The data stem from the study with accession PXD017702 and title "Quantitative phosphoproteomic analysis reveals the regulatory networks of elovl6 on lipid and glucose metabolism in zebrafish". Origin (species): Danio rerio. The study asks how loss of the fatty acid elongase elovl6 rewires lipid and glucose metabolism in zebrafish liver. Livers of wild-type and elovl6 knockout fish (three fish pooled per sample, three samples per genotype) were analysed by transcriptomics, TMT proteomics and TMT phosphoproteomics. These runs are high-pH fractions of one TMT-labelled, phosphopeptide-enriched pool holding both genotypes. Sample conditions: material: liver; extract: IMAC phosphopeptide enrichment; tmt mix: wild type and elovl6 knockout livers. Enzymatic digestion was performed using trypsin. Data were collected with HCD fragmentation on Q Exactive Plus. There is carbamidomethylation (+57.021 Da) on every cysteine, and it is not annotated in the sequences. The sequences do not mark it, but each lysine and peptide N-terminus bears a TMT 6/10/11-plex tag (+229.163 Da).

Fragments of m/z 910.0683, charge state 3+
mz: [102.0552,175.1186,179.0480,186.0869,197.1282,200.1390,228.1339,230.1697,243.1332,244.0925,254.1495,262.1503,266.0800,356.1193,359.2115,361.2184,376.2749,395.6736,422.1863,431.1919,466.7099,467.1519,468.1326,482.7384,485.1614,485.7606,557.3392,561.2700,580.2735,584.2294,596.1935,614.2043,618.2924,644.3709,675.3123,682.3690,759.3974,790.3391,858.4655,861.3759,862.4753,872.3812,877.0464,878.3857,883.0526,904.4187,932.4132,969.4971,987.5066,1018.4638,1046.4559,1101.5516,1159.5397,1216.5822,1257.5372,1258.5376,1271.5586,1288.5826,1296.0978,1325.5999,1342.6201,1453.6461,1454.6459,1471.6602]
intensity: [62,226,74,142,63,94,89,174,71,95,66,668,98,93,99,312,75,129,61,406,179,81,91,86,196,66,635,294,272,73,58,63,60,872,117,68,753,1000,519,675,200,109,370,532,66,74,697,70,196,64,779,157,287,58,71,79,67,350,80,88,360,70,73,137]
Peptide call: ESDGGDAANLEGS(ph)DNEVDSPVVSR - almost certain, 99%
Molecular formula: C103[13C]4H172N30[15N]O50P
Precursor error: +4.4 ppm
Share of listed intensity explained: 73%
Source protein: Coiled-coil domain-containing protein 86 (ccdc86, A2BG55)
Protein's organism: Danio rerio
Precursor neutral mass: 2727.183 Da
Stretches of unproven order: S2-D3, G12-S13, P20-V21
Assigned peaks: {"imm E": 102.0552, "y1": 175.1186, "int AN": 186.0869, "int PV": 197.1282, "int NL-CO": 200.1390, "int NL": 228.1339, "cleaved tag": 230.1697, "int LE": 243.1332, "int NE": 244.0925, "y2": 262.1503, "b1": 359.2115, "y3": 361.2184, "int LEGS(ph)": 467.1519, "y5": 557.3392, "b3": 561.2700, "b4": 618.2924, "y6": 644.3709, "b5": 675.3123, "y7": 759.3974, "b6": 790.3391, "y8": 858.4655, "b7": 861.3759, "a8": 904.4187, "b8": 932.4132, "y9-H2O": 969.4971, "y9": 987.5066, "a9": 1018.4638, "b9": 1046.4559, "y10": 1101.5516, "b10": 1159.5397, "y11": 1216.5822, "b11-NH3": 1271.5586, "b11": 1288.5826, "y13-H3PO4": 1342.6201, "y14-H3PO4": 1471.6602}